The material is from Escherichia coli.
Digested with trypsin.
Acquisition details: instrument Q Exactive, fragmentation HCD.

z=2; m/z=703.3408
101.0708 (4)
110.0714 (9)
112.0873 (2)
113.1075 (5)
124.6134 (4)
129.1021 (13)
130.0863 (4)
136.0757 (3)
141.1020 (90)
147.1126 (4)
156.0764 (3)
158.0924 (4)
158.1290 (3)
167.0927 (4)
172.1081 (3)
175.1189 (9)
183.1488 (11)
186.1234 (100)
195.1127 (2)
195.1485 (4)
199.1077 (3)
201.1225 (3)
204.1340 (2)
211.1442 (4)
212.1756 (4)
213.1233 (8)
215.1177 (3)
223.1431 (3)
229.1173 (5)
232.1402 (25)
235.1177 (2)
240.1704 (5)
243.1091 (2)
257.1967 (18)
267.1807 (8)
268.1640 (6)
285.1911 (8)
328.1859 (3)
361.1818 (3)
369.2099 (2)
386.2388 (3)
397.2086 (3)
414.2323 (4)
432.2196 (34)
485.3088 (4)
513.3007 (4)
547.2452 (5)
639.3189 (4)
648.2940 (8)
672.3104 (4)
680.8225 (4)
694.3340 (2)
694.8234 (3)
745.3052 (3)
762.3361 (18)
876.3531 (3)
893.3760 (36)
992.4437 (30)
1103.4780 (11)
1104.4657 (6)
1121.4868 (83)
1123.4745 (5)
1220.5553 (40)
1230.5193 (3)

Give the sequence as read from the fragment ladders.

For precursor m/z 703.3408 and charge 2+: neutral mass 1404.667 Da.

Take water plus a proton (19.018) as the start and read the y series from the C-terminus:
y1 175.1189: +156.1011 = R
y2 232.1402: +57.0213 = G
y3 361.1818: +129.0416 = E
y4 432.2196: +71.0378 = A
y5 547.2452: +115.0256 = D
y6 648.2940: +101.0488 = T
y7 762.3361: +114.0421 = N
y8 893.3760: +131.0399 = M
y9 992.4437: +99.0677 = V
y10 1121.4868: +129.0431 = E
y11 1220.5553: +99.0685 = V
How far from the last y ion to MH+? 185.12 = K with the terminal +57.02

b series, N-terminal end first, starting from the mass of a proton (1.007):
b1 186.1234: +185.1161 = K with the terminal +57.02
b2 285.1911: +99.0677 = V
b3 414.2323: +129.0412 = E
b4 513.3007: +99.0684 = V

[+57.0215]-KVEVMNTDAEGR, calculated mass 1404.667 Da, is the peptide that was matched.

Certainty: 85%
Labelled peaks:
y1 175.1189
y2 232.1402
y3 361.1818
y4 432.2196
y5 547.2452
y6 648.2940
y7 762.3361
y8 893.3760
y9 992.4437
y10 1121.4868
y11 1220.5553
b1 186.1234
b2 285.1911
b3 414.2323
b4 513.3007
y1-NH3 158.0924
y7-NH3 745.3052
y8-NH3 876.3531
y10-H2O 1103.4780
y10-NH3 1104.4657
b2-H2O 267.1807
b2-NH3 268.1640
b3-NH3 397.2086
a1 158.1290
a2 257.1967
a3 386.2388
a4 485.3088
p-H2O++ 694.3340
p-NH3++ 694.8234
internal-VE-CO 201.1225
internal-VE 229.1173
internal-VEV 328.1859
immonium R-NH3 112.0873